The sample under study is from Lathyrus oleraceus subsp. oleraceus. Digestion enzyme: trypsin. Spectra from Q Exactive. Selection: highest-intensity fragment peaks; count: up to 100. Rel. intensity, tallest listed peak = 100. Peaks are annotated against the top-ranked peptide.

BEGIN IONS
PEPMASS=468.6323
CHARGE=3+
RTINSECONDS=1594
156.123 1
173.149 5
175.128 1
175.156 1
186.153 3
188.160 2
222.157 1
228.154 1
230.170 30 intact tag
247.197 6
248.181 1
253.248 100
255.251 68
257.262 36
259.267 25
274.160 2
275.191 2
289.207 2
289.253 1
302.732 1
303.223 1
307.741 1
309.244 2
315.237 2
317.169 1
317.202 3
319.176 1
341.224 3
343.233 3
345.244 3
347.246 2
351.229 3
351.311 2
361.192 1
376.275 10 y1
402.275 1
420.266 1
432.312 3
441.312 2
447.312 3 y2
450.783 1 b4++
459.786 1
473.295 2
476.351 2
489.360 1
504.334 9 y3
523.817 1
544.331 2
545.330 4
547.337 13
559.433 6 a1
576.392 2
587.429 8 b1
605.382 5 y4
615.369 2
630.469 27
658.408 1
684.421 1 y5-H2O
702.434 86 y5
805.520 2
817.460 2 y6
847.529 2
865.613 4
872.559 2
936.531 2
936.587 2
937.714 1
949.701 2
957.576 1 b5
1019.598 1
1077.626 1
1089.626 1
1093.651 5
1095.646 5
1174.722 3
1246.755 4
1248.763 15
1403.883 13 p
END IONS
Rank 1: (tmt)-K(tmt)DPTGAK(tmt) - 0.99
PTMs: a TMT 6/10/11-plex tag on the N-terminus, a TMT 6/10/11-plex tag on K1 and a TMT 6/10/11-plex tag on K7
Formula: C54[13C]12H113N12[15N]3O17
Precursor mass error: -0.1 ppm
Share of listed intensity explained: 30%
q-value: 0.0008
Precursor neutral mass: 1402.875 Da